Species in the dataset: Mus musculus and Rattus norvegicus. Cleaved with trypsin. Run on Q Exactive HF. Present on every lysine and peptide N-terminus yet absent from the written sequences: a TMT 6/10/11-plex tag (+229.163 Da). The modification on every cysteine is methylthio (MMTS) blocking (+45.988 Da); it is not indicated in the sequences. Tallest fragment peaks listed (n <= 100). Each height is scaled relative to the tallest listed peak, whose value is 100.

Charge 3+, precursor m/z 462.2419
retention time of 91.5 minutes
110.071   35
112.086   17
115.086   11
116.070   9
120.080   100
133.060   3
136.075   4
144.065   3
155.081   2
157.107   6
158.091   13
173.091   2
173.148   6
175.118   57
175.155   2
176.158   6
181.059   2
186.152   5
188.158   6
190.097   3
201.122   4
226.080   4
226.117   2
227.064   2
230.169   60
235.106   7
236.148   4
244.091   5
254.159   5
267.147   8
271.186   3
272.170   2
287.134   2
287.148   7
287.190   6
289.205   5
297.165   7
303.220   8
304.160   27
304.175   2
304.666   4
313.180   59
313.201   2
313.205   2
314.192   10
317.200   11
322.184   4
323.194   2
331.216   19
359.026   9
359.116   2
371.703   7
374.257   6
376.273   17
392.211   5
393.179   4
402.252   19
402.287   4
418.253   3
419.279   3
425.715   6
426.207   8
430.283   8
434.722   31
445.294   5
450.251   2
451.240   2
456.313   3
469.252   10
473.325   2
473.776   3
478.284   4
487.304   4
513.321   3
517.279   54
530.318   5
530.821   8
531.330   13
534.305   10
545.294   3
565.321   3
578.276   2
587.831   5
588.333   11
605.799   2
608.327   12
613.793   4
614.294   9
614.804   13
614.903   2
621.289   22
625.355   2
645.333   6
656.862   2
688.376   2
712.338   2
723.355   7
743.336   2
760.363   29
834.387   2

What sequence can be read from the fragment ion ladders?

The precursor m/z of 462.2419 at charge 3+ translates to a neutral mass of 1383.704 Da.

y series (read from the C-terminus; start 19.018, water plus a proton):
y1 175.118: +156.100 = R
y3 478.284: +303.166 = possibly F + R
y4 625.355: +147.071 = F
Taking the last y ion from MH+ leaves 759.36 = a stretch of undetermined residues

b fragments, read from the N-terminus, starting with one proton (1.007):
b1 331.216: +330.209 = T with the terminal +229.16
b2 402.252: +71.036 = A
b3 517.279: +115.027 = D
b4 645.333: +128.054 = Q
b5 760.363: +115.030 = D

Partial sequence: TADQDF<gap 303.166>R.

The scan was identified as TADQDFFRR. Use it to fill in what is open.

FR weighs 303.170, for the gap of 303.166.
The peptide's calculated mass is 1383.710 Da.

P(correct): 0.99
Explained peaks: 175.118 (y1) | 478.284 (y3) | 625.355 (y4) | 313.180 (y4^2) | 434.722 (y6^2) | 331.216 (b1) | 402.252 (b2) | 517.279 (b3) | 645.333 (b4) | 760.363 (b5) | 605.799 (b8^2) | 157.107 (y1-18) | 158.091 (y1-17) | 313.205 (y2-18) | 314.192 (y2-17) | 608.327 (y4-17) | 304.666 (y4-17^2) | 723.355 (y5-17) | 425.715 (y6-18^2) | 426.207 (y6-17^2) | 743.336 (b5-17) | 303.220 (a1) | 374.257 (a2) | 244.091 (int. DQ) | 304.175 (int. FR) | 359.116 (int. DQD) | 451.240 (int. FFR) | 112.086 (imm. R-17) | 120.080 (imm. F) | 230.169 (tag ion)